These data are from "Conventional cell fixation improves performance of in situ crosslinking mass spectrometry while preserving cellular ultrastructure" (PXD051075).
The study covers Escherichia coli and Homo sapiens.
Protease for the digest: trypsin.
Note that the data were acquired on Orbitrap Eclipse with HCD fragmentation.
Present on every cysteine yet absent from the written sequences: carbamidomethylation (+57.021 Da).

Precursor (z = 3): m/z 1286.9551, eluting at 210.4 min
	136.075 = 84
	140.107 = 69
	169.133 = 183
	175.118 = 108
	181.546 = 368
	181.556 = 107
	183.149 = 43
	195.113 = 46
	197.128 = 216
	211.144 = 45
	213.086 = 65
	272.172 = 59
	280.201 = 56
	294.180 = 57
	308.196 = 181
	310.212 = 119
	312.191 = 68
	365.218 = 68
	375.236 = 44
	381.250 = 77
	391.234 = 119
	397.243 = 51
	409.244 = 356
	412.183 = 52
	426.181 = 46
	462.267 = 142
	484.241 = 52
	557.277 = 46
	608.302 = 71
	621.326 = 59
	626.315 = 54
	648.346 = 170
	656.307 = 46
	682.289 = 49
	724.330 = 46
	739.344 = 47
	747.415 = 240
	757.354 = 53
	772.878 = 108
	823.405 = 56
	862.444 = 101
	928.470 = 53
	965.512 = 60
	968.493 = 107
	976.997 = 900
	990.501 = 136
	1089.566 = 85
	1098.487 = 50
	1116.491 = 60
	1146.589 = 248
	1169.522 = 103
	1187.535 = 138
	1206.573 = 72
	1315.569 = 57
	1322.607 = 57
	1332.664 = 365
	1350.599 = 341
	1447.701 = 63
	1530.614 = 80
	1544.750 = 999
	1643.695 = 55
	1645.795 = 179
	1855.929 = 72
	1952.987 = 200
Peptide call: SN[Deamidated]GLGPVMSGNTAYPVISCPPLTPDWGVQDVWSSLR - probable
PTMs: deamidation on N2 | Chemical formula: C171H260N44O54S2 | Explained intensity: 81% | Backbone bonds with an ion: 20 of 35 | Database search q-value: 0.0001 | Protein: Bifunctional phosphoribosylaminoimidazole carboxylase/phosphoribosylaminoimidazole succinocarboxamide synthetase (PAICS, P22234) | Measured neutral mass: 3857.843 Da
Peaks accounted for: 136.075 Imm-Y, 169.133 PV-CO internal, 175.118 y1, 183.149 PL-CO internal, 195.113 PP internal, 197.128 PV internal, 211.144 PL internal, 213.086 PD internal, 294.180 PLT-H2O internal, 308.196 PPL internal, 310.212 PVI internal, 312.191 PLT internal, 375.236 y3, 397.243 PVIS internal, 409.244 PPLT internal, 412.183 b5-H2O, 462.267 y4, 557.277 PVISC internal, 608.302 b7-H2O, 621.326 PPLTPD internal, 626.315 b7, 648.346 y5, 739.344 b8-H2O, 747.415 y6, 757.354 b8, 772.878 y13 2+, 823.405 y14 2+, 862.444 y7, 928.470 y16 2+, 976.997 y17 2+, 990.501 y8, 1089.566 y9, 1098.487 b12-H2O, 1116.491 b12, 1146.589 y10, 1169.522 b13-H2O, 1187.535 b13, 1322.607 a14, 1332.664 y11, 1350.599 b14, 1447.701 y12, 1544.750 y13, 1645.795 y14, 1855.929 y16, 1952.987 y17